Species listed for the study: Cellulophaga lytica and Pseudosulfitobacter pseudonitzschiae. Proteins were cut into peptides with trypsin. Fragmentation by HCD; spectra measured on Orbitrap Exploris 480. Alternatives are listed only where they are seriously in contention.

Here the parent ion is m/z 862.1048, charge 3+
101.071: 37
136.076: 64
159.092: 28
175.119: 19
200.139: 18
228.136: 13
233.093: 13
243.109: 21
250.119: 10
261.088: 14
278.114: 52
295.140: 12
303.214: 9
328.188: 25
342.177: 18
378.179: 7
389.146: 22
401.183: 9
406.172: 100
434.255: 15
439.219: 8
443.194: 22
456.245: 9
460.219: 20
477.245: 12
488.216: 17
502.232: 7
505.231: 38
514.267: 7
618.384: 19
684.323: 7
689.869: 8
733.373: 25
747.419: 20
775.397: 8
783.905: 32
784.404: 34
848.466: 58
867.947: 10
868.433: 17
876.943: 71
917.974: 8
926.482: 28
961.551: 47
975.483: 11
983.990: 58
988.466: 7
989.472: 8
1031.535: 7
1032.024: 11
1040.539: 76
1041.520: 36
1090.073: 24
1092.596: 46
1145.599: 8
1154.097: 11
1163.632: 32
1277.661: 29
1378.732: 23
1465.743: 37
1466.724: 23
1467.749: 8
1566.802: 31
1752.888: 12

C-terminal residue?
R (arginine).

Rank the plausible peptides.
YNQVIDVWTSTNAMLTELAMKR 99%

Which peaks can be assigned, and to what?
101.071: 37 imm Q
136.076: 64 imm Y
159.092: 28 imm W
175.119: 19 y1
200.139: 18 int. QV-28
228.136: 13 int. QV
233.093: 13 ?
243.109: 21 int. NQ
250.119: 10 a2
261.088: 14 b2-17
278.114: 52 b2
295.140: 12 ?
303.214: 9 y2
328.188: 25 int. VID
342.177: 18 int. NQV
378.179: 7 a3
389.146: 22 b3-17
401.183: 9 int. DVW
406.172: 100 b3
434.255: 15 y3
439.219: 8 ?
443.194: 22 ?
456.245: 9 int. QVID
460.219: 20 ?
477.245: 12 ?
488.216: 17 b4-17
502.232: 7 int. DVWT
505.231: 38 ?
514.267: 7 int. IDVW
618.384: 19 y5
684.323: 7 ?
689.869: 8 y12^2
733.373: 25 y13^2
747.419: 20 y6
775.397: 8 y14-17^2
783.905: 32 y14^2
784.404: 34 y14^2 13C
848.466: 58 y7
867.947: 10 y15-18^2
868.433: 17 y15-17^2
876.943: 71 y15^2
917.974: 8 y16-17^2
926.482: 28 y16^2
961.551: 47 y8
975.483: 11 y17-17^2
983.990: 58 y17^2
988.466: 7 ?
989.472: 8 ?
1031.535: 7 y18-18^2
1032.024: 11 y18-17^2
1040.539: 76 y18^2
1041.520: 36 ?
1090.073: 24 y19^2
1092.596: 46 y9
1145.599: 8 y10-18
1154.097: 11 y20^2
1163.632: 32 y10
1277.661: 29 y11
1378.732: 23 y12
1465.743: 37 y13
1466.724: 23 ?
1467.749: 8 ?
1566.802: 31 y14
1752.888: 12 y15

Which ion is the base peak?
The ion b3 gives the peak at m/z 406.172; it corresponds to the first 3 residues (YNQ), charge 1+.